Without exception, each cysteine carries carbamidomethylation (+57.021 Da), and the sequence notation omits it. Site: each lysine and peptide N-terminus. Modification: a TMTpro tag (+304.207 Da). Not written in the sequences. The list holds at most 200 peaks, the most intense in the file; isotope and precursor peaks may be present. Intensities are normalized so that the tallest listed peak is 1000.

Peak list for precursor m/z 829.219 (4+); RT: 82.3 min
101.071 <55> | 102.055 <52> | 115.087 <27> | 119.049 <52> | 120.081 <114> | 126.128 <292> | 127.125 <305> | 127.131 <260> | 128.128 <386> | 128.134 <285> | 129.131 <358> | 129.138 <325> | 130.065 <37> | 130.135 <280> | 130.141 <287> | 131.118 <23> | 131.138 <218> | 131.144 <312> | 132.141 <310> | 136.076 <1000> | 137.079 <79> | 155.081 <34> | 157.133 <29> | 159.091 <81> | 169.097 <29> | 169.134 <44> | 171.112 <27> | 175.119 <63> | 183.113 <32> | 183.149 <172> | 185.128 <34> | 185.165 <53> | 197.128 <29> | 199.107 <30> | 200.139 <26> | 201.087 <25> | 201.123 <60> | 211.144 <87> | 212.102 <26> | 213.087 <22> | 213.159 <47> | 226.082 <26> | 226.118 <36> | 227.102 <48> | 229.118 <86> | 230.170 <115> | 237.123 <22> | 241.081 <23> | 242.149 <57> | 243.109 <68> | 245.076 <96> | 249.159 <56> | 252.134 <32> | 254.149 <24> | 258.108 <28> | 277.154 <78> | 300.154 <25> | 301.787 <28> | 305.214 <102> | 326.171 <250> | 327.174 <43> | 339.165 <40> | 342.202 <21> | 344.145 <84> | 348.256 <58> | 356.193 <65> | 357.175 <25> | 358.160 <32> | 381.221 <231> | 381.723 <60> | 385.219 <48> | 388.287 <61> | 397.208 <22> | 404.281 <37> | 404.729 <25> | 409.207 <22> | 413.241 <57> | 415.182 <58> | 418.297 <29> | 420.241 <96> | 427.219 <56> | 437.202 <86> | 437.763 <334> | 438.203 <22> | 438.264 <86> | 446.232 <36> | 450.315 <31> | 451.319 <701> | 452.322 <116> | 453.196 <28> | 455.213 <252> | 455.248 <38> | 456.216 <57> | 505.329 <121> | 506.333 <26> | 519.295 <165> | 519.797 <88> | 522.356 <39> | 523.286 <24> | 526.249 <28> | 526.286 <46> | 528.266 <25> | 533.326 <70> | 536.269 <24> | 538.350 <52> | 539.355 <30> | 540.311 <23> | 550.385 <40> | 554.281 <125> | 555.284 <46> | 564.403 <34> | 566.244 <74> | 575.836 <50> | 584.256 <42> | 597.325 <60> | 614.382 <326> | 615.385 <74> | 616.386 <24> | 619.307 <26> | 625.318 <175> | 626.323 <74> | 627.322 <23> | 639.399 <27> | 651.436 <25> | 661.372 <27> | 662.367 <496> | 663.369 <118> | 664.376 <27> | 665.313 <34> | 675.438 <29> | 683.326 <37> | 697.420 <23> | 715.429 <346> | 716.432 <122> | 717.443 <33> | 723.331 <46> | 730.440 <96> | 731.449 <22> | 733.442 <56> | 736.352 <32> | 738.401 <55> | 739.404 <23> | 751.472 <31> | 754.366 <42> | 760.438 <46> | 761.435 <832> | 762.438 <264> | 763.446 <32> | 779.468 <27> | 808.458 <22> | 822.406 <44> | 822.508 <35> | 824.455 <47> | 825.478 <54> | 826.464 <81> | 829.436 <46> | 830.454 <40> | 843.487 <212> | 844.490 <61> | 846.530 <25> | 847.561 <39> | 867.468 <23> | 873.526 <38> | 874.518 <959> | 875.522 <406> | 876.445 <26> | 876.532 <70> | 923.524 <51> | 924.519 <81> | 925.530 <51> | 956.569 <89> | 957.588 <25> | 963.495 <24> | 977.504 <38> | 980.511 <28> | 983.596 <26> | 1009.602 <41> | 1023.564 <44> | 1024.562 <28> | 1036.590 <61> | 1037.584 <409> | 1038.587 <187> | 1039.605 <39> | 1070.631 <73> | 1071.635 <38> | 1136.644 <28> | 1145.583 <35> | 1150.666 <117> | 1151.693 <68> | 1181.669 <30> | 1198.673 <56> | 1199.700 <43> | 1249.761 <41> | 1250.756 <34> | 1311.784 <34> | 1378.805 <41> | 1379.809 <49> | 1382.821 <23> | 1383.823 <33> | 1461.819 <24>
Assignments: 101.07 = imm(Q), 102.06 = imm(E), 126.13 = tag reporter, 127.13 = tag reporter, 127.13 = tag reporter, 128.13 = tag reporter, 128.13 = tag reporter, 129.13 = tag reporter, 129.14 = tag reporter, 130.14 = tag reporter, 130.14 = tag reporter, 131.14 = tag reporter, 131.14 = tag reporter, 132.14 = tag reporter, 136.08 = imm(Y), 137.08 = imm(Y) M+1, 157.13 = AI-CO internal, 171.11 = VA internal, 183.15 = PI-CO internal, 185.13 = AI internal, 185.17 = VL-CO internal, 199.11 = EP-CO internal, 201.12 = EV-CO internal, 211.14 = PI internal, 213.16 = VL internal, 227.10 = EP internal, 229.12 = EV internal, 242.15 = IQ internal, 243.11 = QN internal, 245.08 = DE internal, 249.16 = LY-CO internal, 277.15 = LY internal, 300.15 = EVA internal, 305.21 = tag ion, 326.17 = VEP internal, 327.17 = VEP internal M+1, 342.20 = IEV internal, 344.15 = DEV internal, 356.19 = IQN internal, 358.16 = IDE internal, 413.24 = y(4)-H2O 2+, 415.18 = DEVA internal, 420.24 = b(1), 451.32 = y(1), 452.32 = y(1) M+1, 455.21 = EPID internal, 456.22 = EPID internal M+1, 505.33 = a(2), 506.33 = a(2) M+1, 533.33 = b(2), 554.28 = PIDEV internal, 555.28 = PIDEV internal M+1, 614.38 = y(2), 615.39 = y(2) M+1, 616.39 = y(2) M+2, 625.32 = PIDEVA internal, 626.32 = PIDEVA internal M+1, 627.32 = PIDEVA internal M+2, 662.37 = b(3), 663.37 = b(3) M+1, 664.38 = b(3) M+2, 697.42 = y(3)-H2O, 715.43 = y(3), 716.43 = y(3) M+1, 733.44 = a(4), 761.44 = b(4), 762.44 = b(4) M+1, 763.45 = b(4) M+2, 825.48 = y(4)-H2O, 826.46 = y(4)-NH3, 843.49 = y(4), 844.49 = y(4) M+1, 874.52 = b(5), 875.52 = b(5) M+1, 876.53 = b(5) M+2, 956.57 = y(5), 1037.58 = b(6), 1038.59 = b(6) M+1, 1150.67 = b(7), 1198.67 = y(7)
Peptide call: DIEVLYLVEPIDEVAIQNLQTYK [very high, 99%]
PTMs: only the fixed ones | Elemental formula: C140[13C]14H247N29[15N]4O46 | Intensity explained: 72% | Cleavages seen: 13 of 22 | Precursor neutral mass: 3312.847 Da

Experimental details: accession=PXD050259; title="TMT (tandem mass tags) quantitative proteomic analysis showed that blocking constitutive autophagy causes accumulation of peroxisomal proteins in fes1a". The biological material was derived from Arabidopsis thaliana. Sample details: material: seedlings; medium: MS solid medium. Protease for the digest: trypsin. MS/MS on Q Exactive HF, fragmentation by HCD.